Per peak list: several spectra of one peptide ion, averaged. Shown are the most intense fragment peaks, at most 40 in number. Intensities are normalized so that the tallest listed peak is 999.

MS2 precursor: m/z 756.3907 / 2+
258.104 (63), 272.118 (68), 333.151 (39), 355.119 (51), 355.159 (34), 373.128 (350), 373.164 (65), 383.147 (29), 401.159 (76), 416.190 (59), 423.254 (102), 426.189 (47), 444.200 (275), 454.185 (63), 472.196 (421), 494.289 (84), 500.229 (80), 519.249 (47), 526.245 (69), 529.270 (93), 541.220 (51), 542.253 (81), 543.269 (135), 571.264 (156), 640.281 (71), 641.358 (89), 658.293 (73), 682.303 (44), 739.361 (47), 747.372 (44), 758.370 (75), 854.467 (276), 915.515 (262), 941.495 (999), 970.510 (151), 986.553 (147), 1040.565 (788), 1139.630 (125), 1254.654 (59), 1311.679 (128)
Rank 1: AEGDVVSVNFAYLK - 99%
Modified residues: none | Molecular formula: C69H106N16O22 | Explained intensity: 77% | Bond coverage: 9 of 13 | Order taken from the database: A1-E2, V8-N9, Y12-K14
Peak annotations: 941.495 = y8+, 1040.565 = y9+, 472.196 = b5+, 373.128 = b4+, 854.467 = y7+, 444.200 = a5+, 571.264 = b6+, 543.269 = a6+, 1311.679 = y12+, 1139.630 = y10+, 423.254 = y3+, 641.358 = y5+, 494.289 = y4+, 401.159 = internal-EGDV, 658.293 = b7+, 640.281 = b7-H2O+, 272.118 = internal-GDV, 454.185 = b5-H2O+, 258.104 = b3+, 1254.654 = y11+, 355.119 = b4-H2O+, 747.372 = parent-H2O++, 333.151 = internal-NFA

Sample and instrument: Biological source: Zea mays. Fragmentation by CID.